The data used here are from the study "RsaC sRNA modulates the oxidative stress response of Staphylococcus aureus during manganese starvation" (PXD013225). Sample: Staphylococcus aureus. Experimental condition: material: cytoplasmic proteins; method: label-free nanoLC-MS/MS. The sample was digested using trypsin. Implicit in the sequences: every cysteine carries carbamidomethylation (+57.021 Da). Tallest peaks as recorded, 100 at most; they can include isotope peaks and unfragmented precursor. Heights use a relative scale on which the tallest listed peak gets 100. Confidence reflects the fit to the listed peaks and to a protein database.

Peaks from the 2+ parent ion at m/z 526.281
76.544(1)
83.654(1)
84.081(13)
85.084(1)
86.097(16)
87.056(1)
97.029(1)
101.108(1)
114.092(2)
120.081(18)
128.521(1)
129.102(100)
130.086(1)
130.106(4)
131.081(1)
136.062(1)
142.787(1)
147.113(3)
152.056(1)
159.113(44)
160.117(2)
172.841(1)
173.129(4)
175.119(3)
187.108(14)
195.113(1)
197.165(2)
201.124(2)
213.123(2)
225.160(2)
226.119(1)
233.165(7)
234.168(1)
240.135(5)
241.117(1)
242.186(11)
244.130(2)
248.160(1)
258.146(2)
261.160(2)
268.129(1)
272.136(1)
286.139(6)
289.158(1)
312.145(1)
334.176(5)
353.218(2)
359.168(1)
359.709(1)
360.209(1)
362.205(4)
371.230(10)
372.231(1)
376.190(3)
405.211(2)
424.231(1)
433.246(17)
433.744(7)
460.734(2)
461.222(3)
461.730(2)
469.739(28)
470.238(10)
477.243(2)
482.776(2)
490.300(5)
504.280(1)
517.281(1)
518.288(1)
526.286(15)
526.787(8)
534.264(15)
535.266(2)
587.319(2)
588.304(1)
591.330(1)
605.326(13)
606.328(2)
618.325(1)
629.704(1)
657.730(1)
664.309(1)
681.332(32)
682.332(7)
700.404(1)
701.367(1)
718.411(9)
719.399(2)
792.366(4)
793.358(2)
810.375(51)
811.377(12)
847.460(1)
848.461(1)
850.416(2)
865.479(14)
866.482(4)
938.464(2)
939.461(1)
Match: IKEFGTSNR (high)
Modifications: none; Molecular formula: C45H74N14O15; Calculated mass: 1050.5458 Da; Explained intensity: 44%; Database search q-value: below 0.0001; Species: Staphylococcus aureus; Measured neutral mass: 1050.547 Da; Stretches of unproven order: S7-N8
Fragment matches: 810.375: y7; 681.332: y6; 469.739: y8++; 120.081: imm. F; 86.097: imm. L/I; 534.264: y5; 84.081: imm. K-NH3; 811.377: y7 M+1; 242.186: b2; 371.230: b3; 470.238: y8++ M+1; 682.332: y6 M+1; 240.135: internal KE-H2O; 792.366: y7-H2O; 461.222: y8-NH3++; 376.190: y3; 175.119: y1; 938.464: y8; 535.266: y5 M+1; 477.243: y4; 225.160: b2-NH3; 460.734: y8-H2O++; 405.211: internal KEF; 353.218: b3-H2O; 258.146: internal KE; 101.108: imm. K; 372.231: b3 M+1; 87.056: imm. N; 272.136: y2-NH3; 939.461: y8 M+1; 664.309: y6-NH3; 359.168: y3-NH3; 85.084: imm. K-NH3 M+1
Probably mixed in: SVFIDKNTK/2 at m/z 526.29, with 147.113: y1; 187.108: b2; 248.160: y2; 334.176: b3; 362.205: y3; 490.300: y4; 605.326: y5; 718.411: y6; 865.479: y7